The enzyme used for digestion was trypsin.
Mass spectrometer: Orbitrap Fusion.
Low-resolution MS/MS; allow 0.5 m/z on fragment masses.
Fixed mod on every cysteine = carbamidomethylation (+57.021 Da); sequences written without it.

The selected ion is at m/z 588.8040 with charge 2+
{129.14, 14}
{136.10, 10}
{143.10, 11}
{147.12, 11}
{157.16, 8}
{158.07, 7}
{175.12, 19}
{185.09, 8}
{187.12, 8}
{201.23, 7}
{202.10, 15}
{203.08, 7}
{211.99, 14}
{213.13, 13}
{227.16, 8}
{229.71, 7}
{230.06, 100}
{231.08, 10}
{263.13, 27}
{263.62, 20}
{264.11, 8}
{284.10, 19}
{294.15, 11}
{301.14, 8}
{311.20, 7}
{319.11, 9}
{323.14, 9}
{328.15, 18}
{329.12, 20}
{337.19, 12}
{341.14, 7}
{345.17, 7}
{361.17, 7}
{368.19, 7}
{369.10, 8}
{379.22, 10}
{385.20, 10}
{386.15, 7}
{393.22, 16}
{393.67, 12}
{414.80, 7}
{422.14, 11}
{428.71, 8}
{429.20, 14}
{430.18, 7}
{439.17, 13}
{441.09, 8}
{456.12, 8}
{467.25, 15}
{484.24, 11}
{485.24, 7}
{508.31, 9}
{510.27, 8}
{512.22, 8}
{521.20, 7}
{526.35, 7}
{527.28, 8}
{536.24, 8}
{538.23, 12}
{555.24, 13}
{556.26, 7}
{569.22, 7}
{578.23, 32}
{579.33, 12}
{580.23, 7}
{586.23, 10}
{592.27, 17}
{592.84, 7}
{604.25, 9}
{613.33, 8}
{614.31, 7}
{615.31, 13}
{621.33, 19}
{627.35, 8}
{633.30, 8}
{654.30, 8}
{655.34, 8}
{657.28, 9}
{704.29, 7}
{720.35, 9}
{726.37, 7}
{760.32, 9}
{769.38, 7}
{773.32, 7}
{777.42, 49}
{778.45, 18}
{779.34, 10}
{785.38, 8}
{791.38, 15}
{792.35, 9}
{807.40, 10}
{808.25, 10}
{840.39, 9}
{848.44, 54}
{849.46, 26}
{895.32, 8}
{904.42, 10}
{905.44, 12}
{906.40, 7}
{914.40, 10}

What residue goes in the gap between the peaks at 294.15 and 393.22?
The separation is 99.07, consistent with valine (V) at residue mass 99.07.

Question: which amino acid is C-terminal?
Residue: lysine (K).

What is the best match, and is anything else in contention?
DNVAGVNNVFK
Chance of being right: 99%

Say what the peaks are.
147.12 (y(1)), 294.15 (y(2)), 393.22 (y(3)), 621.33 (y(5)), 720.35 (y(6)), 777.42 (y(7)), 848.44 (y(8)), 230.06 (b(2)), 329.12 (b(3)), 556.26 (b(6)), 604.25 (y(5)-NH3), 211.99 (b(2)-H2O), 439.17 (b(5)-H2O), 538.23 (b(6)-H2O), 202.10 (a(2)), 301.14 (a(3)), 778.45 (y(7) 13C), 849.46 (y(8) 13C)